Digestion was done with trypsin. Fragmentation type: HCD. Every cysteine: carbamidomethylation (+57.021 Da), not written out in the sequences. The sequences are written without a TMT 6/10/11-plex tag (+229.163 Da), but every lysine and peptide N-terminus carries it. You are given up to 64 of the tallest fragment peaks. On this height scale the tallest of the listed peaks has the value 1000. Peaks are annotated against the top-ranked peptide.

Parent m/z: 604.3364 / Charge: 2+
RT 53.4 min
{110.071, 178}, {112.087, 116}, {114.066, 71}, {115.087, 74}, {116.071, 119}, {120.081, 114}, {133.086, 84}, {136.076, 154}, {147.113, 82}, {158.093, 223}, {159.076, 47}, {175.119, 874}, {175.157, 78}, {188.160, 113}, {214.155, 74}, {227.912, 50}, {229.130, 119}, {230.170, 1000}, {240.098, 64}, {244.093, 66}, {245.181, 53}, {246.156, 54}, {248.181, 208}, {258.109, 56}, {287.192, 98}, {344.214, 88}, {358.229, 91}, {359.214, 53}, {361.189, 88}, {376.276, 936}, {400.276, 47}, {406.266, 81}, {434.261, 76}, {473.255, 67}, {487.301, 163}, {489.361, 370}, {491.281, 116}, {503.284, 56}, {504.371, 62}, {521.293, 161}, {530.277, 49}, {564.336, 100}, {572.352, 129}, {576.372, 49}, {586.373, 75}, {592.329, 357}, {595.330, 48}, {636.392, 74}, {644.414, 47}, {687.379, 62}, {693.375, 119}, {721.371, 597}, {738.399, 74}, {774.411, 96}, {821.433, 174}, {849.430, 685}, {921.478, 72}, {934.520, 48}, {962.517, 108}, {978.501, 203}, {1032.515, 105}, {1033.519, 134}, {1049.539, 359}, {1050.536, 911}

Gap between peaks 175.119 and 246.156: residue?
Observed difference: 71.037. Matching residue: alanine (A). Residue mass: 71.037.

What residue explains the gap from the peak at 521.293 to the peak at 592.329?
The separation is 71.036, consistent with alanine (A) at residue mass 71.037.

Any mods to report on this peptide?
No modification to report.

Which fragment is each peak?
175.119 [y1 +R], 246.156 [y2 +A], 487.301 [y4 +QI], 687.379 [y6 +AE], 774.411 [y7 +S], 921.478 [y8 +F], 287.192 [b1 +G], 434.261 [b2 +F], 521.293 [b3 +S], 592.329 [b4 +A], 721.371 [b5 +E], 849.430 [b6 +Q], 962.517 [b7 +I], 158.093 [y1-NH3], 229.130 [y2-NH3], 503.284 [b3-H2O], 406.266 [a2], 564.336 [a4], 693.375 [a5], 821.433 [a6], 934.520 [a7], 595.330 [parent-H2O++], 112.087 [immonium R-NH3], 120.081 [immonium F], 230.170 [whole tag]

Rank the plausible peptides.
GFSAEQIAR
Confidence in the match: confident
Alternatives: nothing close

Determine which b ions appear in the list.
b1, b2, b3, b4, b5, b6 and b7.